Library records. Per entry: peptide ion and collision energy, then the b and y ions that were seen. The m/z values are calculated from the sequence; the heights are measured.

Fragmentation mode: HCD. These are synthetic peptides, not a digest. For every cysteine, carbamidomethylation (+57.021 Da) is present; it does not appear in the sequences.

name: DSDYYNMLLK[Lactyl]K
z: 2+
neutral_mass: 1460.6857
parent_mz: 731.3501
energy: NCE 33
masses: [147.113, 203.066, 318.093, 347.229, 460.313, 481.157, 573.397, 704.438, 818.480, 981.544, 1144.607, 1259.634]
heights: [560, 324, 811, 999, 610, 75, 381, 254, 504, 592, 135, 132]
label: ["y1+", "b2+", "b3+", "y2+", "y3+", "b4+", "y4+", "y5+", "y6+", "y7+", "y8+", "y9+"]

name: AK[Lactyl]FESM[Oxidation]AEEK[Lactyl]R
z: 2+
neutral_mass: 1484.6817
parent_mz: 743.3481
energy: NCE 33
masses: [175.119, 272.160, 375.235, 419.229, 469.716, 504.278, 633.320, 704.357, 851.393, 938.425, 1067.467, 1214.536]
heights: [507, 999, 186, 239, 44, 161, 131, 237, 158, 476, 379, 845]
label: ["y1+", "b2+", "y2+", "b3+", "y7++", "y3+", "y4+", "y5+", "y6+", "y7+", "y8+", "y9+"]

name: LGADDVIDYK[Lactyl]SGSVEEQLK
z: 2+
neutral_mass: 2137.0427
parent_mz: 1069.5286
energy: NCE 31
masses: [147.113, 171.113, 242.150, 260.197, 357.177, 388.255, 472.204, 517.298, 571.272, 646.341, 670.341, 684.356, 697.328, 784.396, 799.383, 811.383, 832.441, 875.905, 889.463, 962.447, 976.495, 1012.987, 1162.563, 1176.611, 1306.616, 1339.674, 1454.701, 1492.717, 1567.785, 1666.853, 1781.880, 1896.907]
heights: [349, 221, 121, 159, 493, 164, 418, 207, 640, 309, 23, 160, 30, 16, 312, 65, 124, 26, 238, 66, 999, 43, 167, 628, 49, 332, 515, 30, 494, 83, 16, 12]
label: ["y1+", "b2+", "b3+", "y2+", "b4+", "y3+", "b5+", "y4+", "b6+", "y5+", "y11++", "b7+", "b13++", "y13++", "b8+", "b15++", "y7+", "b16++", "y8+", "b9+", "y9+", "y18++", "b10+", "y10+", "b12+", "y11+", "y12+", "b14+", "y13+", "y14+", "y15+", "y16+"]

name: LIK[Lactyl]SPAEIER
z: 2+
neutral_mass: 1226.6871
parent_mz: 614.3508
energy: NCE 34
masses: [175.119, 227.175, 304.162, 357.693, 417.246, 427.292, 501.267, 514.324, 546.288, 617.325, 714.378, 801.410, 1001.526, 1114.610]
heights: [391, 111, 43, 77, 80, 119, 41, 58, 42, 70, 909, 918, 999, 46]
label: ["y1+", "b2+", "y2+", "y6++", "y3+", "b3+", "y8++", "b4+", "y4+", "y5+", "y6+", "y7+", "y8+", "y9+"]

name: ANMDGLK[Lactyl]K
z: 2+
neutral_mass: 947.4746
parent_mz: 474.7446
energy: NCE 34
masses: [147.113, 186.087, 317.128, 347.229, 382.205, 460.313, 517.334, 632.361, 763.402, 877.445]
heights: [222, 823, 30, 999, 16, 116, 973, 880, 671, 105]
label: ["y1+", "b2+", "b3+", "y2+", "y6++", "y3+", "y4+", "y5+", "y6+", "y7+"]

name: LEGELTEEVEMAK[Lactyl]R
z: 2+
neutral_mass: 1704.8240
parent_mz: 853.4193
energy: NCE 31
masses: [175.119, 243.134, 300.155, 375.235, 429.198, 446.272, 542.282, 577.313, 582.782, 706.355, 732.356, 772.372, 805.424, 901.415, 934.466, 1000.483, 1063.509, 1164.557, 1277.641, 1406.683, 1463.705, 1592.747]
heights: [876, 695, 536, 113, 440, 235, 87, 385, 110, 541, 74, 64, 373, 29, 478, 57, 710, 999, 398, 6, 177, 43]
label: ["y1+", "b2+", "b3+", "y2+", "b4+", "y3+", "b5+", "y4+", "y9++", "y5+", "y12++", "b7+", "y6+", "b8+", "y7+", "b9+", "y8+", "y9+", "y10+", "y11+", "y12+", "y13+"]

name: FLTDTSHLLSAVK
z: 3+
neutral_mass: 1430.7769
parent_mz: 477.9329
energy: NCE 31
masses: [147.113, 159.113, 246.181, 261.160, 317.218, 362.207, 384.242, 401.690, 404.250, 427.758, 478.282, 517.334, 535.796, 586.320, 630.419, 642.862, 767.477, 802.373, 854.509, 915.457, 955.557, 1028.541, 1070.584, 1171.632]
heights: [547, 3, 86, 228, 39, 6, 95, 4, 141, 56, 999, 162, 150, 701, 133, 99, 143, 1, 78, 5, 114, 1, 69, 9]
label: ["y1+", "y3++", "y2+", "b2+", "y3+", "b3+", "y7++", "b7++", "y4+", "y8++", "y9++", "y5+", "y10++", "y11++", "y6+", "y12++", "y7+", "b7+", "y8+", "b8+", "y9+", "b9+", "y10+", "y11+"]

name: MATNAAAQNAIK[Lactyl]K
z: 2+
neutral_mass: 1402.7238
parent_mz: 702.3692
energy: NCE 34
masses: [147.113, 203.085, 304.133, 347.229, 418.175, 460.313, 489.213, 531.350, 560.250, 629.316, 645.393, 773.452, 844.489, 915.526, 944.425, 986.563, 1100.606, 1201.654, 1272.691]
heights: [282, 434, 135, 999, 52, 232, 202, 207, 63, 40, 301, 297, 838, 955, 72, 477, 276, 141, 42]
label: ["y1+", "b2+", "b3+", "y2+", "b4+", "y3+", "b5+", "y4+", "b6+", "b12++", "y5+", "y6+", "y7+", "y8+", "b10+", "y9+", "y10+", "y11+", "y12+"]